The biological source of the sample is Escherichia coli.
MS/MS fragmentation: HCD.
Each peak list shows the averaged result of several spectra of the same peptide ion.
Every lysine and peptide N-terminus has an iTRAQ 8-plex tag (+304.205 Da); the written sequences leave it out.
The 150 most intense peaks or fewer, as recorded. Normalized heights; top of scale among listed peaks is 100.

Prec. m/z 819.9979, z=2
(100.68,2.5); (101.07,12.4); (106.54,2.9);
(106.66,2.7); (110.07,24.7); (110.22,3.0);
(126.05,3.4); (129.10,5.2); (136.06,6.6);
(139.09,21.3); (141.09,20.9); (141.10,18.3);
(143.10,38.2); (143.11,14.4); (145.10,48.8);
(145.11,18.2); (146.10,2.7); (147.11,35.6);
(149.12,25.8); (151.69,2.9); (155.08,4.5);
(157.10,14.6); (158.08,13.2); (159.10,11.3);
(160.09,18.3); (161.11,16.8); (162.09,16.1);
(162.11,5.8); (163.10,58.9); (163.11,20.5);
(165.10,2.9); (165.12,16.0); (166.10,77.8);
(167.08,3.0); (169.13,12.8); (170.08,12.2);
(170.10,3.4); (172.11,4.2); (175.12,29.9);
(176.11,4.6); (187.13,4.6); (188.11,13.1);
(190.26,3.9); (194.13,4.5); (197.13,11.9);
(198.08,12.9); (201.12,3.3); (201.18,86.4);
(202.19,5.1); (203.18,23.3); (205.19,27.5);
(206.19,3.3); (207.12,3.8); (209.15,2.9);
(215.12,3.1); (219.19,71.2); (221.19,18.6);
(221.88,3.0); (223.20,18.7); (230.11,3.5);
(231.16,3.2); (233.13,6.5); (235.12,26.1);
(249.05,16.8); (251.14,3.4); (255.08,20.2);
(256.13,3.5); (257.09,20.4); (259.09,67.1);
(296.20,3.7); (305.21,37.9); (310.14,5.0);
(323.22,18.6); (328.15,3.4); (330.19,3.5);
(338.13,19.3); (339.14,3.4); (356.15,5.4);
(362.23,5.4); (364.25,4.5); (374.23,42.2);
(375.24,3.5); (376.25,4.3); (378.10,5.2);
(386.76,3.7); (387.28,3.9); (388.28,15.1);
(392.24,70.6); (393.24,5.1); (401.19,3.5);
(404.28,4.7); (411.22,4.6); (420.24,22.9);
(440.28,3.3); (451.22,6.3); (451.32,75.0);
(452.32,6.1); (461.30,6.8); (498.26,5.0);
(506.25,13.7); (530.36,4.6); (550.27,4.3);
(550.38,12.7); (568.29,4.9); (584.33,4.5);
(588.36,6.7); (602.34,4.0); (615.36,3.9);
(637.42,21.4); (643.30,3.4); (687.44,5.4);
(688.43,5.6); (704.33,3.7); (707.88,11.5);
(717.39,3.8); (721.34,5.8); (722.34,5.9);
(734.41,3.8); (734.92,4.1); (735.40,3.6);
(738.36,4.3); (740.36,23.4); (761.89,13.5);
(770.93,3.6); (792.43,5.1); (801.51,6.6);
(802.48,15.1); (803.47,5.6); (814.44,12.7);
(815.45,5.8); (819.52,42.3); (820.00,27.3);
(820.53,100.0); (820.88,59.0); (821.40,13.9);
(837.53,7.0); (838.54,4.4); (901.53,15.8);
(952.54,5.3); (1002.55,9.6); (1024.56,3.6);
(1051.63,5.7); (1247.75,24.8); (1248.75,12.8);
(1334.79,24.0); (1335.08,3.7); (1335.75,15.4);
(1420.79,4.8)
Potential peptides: {"SPVVDSISVK": "99%"}
PTMs: only the fixed ones; Molecular formula: C59[13C]14H127N17[15N]2O22; Intensity explained: 17%; Backbone bonds with an ion: 7 of 9; From protein: Large ribosomal subunit protein bL19 (rplS, P0A7K6); Location: 78-87; Protein's organism: Escherichia coli; Residues whose order the peaks leave open: P2-V3, S6-I7
Fragment assignments: cleaved tag 305.21, a1 364.25, b1 392.24, b1 iso1 393.24, y1 451.32, y1 iso1 452.32, a2 461.30, y2 550.38, b3 588.36, y9-H2O(2+) 615.36, y3 637.42, b4 687.44, b5 802.48, p(2+) 820.00, y5 837.53, y5 iso1 838.54, y6 952.54, b7 1002.55, y7 1051.63, y9 1247.75, y9 iso1 1248.75